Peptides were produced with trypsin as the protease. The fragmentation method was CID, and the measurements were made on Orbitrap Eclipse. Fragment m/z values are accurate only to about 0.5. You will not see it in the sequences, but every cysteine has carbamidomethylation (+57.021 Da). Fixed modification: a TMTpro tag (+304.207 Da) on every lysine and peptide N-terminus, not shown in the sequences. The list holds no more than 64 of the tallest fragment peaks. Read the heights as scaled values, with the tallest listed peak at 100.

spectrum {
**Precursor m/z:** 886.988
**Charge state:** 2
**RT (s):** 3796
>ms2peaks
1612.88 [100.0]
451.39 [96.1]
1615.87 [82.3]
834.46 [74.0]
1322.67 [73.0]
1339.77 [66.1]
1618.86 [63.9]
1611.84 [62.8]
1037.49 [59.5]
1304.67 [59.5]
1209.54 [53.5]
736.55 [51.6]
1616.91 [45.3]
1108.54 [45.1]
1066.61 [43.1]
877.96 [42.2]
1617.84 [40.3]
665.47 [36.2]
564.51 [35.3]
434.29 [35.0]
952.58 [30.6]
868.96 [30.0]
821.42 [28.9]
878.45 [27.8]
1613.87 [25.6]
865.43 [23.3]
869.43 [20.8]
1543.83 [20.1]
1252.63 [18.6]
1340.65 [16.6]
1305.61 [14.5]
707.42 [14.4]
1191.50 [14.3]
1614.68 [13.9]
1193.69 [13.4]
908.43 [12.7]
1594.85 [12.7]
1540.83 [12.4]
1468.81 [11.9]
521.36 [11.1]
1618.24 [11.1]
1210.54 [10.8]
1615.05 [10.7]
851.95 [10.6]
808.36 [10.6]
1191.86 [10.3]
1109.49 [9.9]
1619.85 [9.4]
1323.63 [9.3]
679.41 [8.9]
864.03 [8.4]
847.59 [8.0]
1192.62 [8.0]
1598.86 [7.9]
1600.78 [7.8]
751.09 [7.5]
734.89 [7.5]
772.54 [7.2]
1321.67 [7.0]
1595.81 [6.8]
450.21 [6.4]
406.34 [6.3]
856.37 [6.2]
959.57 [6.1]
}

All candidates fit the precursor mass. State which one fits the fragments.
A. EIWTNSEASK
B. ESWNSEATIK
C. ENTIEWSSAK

The answer is B. b and y ions matched in the spectrum: 5 for A, 18 for B and 4 for C.

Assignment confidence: 99%
Assignments: 451.39 -> y1; 564.51 -> y2; 665.47 -> y3; 736.55 -> y4; 865.43 -> y5; 952.58 -> y6; 1066.61 -> y7; 1252.63 -> y8; 1339.77 -> y9; 434.29 -> b1; 521.36 -> b2; 707.42 -> b3; 821.42 -> b4; 908.43 -> b5; 1037.49 -> b6; 1108.54 -> b7; 1209.54 -> b8; 1322.67 -> b9; 847.59 -> y5-H2O; 1321.67 -> y9-H2O; 1191.50 -> b8-H2O; 1304.67 -> b9-H2O; 406.34 -> a1; 679.41 -> a3; 877.96 -> parent-H2O²⁺; 1109.49 -> b7 M+1; 1210.54 -> b8 M+1; 1323.63 -> b9 M+1; 1340.65 -> y9 M+1